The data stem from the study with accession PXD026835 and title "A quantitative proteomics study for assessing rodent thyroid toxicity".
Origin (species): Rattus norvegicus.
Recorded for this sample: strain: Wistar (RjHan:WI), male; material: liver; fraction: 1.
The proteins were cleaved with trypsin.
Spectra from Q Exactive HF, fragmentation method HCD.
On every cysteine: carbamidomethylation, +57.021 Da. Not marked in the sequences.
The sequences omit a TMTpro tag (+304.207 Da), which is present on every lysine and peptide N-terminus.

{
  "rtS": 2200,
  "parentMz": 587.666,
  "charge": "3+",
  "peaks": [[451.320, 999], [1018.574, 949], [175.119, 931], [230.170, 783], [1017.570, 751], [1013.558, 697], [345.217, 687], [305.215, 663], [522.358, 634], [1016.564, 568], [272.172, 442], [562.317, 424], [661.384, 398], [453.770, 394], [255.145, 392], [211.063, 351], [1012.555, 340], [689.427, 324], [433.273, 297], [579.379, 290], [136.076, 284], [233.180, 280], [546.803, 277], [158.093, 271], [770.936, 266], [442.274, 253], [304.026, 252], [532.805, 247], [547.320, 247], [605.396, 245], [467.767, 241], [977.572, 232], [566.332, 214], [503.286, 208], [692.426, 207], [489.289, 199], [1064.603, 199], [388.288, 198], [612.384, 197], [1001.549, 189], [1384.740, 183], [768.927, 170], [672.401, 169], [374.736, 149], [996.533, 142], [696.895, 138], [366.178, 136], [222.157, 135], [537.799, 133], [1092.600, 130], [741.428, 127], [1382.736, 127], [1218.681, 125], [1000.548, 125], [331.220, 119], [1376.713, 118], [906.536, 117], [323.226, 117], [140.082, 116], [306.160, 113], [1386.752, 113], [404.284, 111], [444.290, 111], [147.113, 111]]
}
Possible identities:
1. RLDSASASM(ox)AK | 99%
Molecular formula: C61[13C]14H131N17[15N]4O24S
Calculated mass: 1759.9748 Da
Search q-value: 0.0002
Protein match: Long-chain specific acyl-CoA dehydrogenase, mitochondrial (Acadl, P15650)
Position in protein: 359-369
Organism: Rattus norvegicus
Residues whose order the peaks leave open: R1-D3, S4-S6
Peaks accounted for: 451.320: y1+, 345.217: b3++, 305.215: cleaved tag, 522.358: y2+, 689.427: b3+, 546.803: b8++, 605.396: y3-CH4SO+, 467.767: b6++, 566.332: precursor-CH4SO+++, 503.286: b7++, 692.426: y4-CH4SO+, 1064.603: a8+, 672.401: b3-NH3+, 537.799: b8-H2O++, 1092.600: b8+